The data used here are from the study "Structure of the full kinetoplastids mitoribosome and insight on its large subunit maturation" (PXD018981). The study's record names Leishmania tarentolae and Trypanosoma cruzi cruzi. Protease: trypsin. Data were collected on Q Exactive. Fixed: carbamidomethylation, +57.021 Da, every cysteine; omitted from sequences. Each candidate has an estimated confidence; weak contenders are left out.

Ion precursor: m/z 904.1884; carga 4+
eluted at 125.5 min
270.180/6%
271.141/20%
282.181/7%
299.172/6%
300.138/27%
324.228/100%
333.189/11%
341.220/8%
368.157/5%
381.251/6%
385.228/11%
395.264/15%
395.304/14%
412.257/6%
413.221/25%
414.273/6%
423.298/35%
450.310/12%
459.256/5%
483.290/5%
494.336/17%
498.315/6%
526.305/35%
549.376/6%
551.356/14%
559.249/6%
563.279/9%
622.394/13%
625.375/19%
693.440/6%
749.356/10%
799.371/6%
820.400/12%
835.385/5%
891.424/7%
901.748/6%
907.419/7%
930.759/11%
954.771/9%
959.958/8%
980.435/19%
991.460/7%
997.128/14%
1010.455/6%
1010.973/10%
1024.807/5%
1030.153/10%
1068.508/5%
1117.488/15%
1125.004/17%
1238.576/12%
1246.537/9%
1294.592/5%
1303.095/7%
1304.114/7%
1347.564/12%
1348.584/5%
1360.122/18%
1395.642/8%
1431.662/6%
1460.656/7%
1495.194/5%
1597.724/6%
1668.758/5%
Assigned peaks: 324.228 (int(PLL)), 423.298 (int(PLLV)), 526.305 (b5), 300.138 (b3), 413.221 (b4), 271.141 (int(GAAA)), 980.435 (y8), 625.375 (b6), 1360.122 (y23 2+), 1125.004 (y19 2+), 1117.488 (y9), 997.128 (y27 3+), 551.356 (int(PLLVGA)), 1347.564 (y11), 1238.576 (y21 2+), 820.400 (y7), 333.189 (y3), 385.228 (a4), 930.759 (y24 3+), 749.356 (y6), 1030.153 (y28 3+), 563.279 (y5), 1246.537 (y10), 959.958 (y16 2+), 341.220 (int(LVGA)), 1395.642 (y24 2+), 1303.095 (y22 2+), 891.424 (y15 2+), 1460.656 (y12), 498.315 (a5), 299.172 (int(VGAA)), 559.249 (y9 2+), 1597.724 (y13), 799.371 (y13 2+), 270.180 (int(LVG)), 1294.592 (y22-NH3 2+), 1668.758 (y14), 368.157 (int(TEH)), 1495.194 (y27 2+)
Interpretation: AMPLLVGAAANENLNDTHLAHLTEHCAWTESAR 0.99
Mods: only the fixed ones
Chemical formula: C154H241N47O50S2
Calculated monoisotopic mass: 3612.7202 Da
Error: +1.2 ppm
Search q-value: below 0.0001
Source protein: Uncharacterized protein (LtaPh_3215351, A0A640KQ23)
Observed mass: 3612.724 Da
Residues the ladder does not order: A1-P3, G7-A9, N13-L14, N15-T17, T29-E30, S31-R33